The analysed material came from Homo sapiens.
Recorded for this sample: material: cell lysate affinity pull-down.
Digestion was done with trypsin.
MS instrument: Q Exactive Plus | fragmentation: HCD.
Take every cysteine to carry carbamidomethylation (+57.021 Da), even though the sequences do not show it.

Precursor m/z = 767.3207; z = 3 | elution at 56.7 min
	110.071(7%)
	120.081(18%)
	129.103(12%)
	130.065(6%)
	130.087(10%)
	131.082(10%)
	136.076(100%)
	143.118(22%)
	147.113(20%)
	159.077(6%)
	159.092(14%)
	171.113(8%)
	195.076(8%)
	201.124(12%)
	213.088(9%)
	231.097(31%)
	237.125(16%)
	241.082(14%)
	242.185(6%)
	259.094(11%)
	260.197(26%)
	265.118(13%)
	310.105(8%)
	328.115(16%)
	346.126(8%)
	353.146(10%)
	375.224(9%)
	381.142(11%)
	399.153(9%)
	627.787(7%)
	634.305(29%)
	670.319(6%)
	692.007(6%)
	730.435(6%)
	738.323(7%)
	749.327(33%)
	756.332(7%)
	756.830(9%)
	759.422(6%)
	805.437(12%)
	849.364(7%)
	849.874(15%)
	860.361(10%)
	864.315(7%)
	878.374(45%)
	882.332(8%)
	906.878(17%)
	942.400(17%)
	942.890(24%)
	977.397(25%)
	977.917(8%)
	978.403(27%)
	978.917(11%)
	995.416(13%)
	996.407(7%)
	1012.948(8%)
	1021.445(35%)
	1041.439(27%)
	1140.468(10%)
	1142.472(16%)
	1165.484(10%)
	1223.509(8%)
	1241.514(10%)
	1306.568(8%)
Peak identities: nothing assigned
Ranked matches: not identified
Observed mass: 2298.940 Da